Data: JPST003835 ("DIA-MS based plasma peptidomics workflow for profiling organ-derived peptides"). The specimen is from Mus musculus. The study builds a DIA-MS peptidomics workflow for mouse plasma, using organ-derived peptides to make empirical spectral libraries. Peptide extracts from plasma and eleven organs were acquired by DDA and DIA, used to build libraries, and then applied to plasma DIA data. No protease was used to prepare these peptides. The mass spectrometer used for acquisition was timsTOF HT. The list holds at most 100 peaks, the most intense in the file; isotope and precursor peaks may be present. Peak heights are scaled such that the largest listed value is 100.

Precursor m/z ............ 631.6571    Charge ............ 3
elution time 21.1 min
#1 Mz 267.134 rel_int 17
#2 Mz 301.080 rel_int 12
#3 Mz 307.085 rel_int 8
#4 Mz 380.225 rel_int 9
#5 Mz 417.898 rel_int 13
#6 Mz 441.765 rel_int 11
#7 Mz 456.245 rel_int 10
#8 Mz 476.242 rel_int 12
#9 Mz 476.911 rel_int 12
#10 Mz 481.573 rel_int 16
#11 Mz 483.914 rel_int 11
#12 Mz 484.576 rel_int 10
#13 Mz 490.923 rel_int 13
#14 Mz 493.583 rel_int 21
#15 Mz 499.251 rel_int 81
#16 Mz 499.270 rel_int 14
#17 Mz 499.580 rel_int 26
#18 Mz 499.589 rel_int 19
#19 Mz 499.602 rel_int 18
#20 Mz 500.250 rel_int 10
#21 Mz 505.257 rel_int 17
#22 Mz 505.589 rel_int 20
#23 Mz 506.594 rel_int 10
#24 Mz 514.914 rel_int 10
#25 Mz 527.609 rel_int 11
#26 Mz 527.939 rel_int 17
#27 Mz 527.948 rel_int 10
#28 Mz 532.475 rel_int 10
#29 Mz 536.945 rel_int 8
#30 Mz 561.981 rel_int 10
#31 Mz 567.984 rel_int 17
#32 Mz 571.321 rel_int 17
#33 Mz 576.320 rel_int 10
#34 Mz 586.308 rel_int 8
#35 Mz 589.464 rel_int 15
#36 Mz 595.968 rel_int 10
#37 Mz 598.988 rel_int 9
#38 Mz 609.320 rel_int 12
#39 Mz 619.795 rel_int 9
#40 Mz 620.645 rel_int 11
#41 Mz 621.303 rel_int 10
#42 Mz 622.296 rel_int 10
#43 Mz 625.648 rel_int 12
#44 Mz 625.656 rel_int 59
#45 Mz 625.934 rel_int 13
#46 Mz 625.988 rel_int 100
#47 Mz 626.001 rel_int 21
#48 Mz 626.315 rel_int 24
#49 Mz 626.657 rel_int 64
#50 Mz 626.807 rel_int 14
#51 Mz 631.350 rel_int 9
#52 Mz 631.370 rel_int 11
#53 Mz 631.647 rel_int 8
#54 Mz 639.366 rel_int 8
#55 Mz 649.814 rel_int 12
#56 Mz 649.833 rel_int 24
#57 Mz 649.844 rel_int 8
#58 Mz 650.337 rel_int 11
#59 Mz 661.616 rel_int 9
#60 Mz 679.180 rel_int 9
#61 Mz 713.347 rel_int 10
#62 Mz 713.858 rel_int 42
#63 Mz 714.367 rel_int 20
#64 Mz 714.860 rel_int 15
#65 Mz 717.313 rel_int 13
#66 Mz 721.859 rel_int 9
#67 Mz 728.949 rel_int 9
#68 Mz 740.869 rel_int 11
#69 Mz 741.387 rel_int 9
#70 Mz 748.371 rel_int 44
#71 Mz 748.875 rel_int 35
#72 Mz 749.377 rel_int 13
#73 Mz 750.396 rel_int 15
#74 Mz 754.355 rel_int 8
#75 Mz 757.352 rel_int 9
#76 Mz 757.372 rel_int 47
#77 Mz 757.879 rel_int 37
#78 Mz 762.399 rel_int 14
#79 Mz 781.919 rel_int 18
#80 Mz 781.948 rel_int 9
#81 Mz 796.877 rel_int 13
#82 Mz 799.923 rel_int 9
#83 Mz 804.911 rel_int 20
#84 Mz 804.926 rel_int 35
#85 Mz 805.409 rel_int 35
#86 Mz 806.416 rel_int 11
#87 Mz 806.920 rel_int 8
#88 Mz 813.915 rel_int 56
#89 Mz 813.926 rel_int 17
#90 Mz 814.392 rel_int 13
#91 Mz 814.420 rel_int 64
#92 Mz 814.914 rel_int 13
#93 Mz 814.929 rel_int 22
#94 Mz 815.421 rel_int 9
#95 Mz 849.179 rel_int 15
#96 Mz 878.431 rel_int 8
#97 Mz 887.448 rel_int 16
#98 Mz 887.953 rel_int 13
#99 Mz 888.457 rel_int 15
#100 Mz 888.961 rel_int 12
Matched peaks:
625.988	precursor-NH3³⁺
814.420	b15²⁺ M+1
625.656	precursor-H2O³⁺
813.915	b15²⁺
757.372	b14²⁺
748.371	b14-H2O²⁺
713.858	b13²⁺
757.879	b14²⁺ M+1
805.409	b15-NH3²⁺
748.875	b14-H2O²⁺ M+1
649.833	b12²⁺
814.929	b15²⁺ M+2
804.911	b15-H2O²⁺
267.134	y2
887.448	b16²⁺
888.457	b16²⁺ M+2
814.914	b15²⁺ M+2
749.377	b14-H2O²⁺ M+2
796.877	y14-NH3²⁺
887.953	b16²⁺ M+1
888.961	b16²⁺ M+3
650.337	b12²⁺ M+1
441.765	b8²⁺
576.320	b11²⁺
815.421	b15²⁺ M+3
380.225	y3
878.431	b16-H2O²⁺
Call: ALVKRQADGPDM[+15.9949]QSLFT
ID confidence: 90%
Also possible: -
Theoretical neutral mass: 1891.9462 Da; Explained intensity: 42%; Bonds covered: 7 of 16; Source protein: Apolipoprotein A-II (Apoa2, P09813); Residues: 19-35; Protein's organism: Mus musculus; Observed mass: 1891.949 Da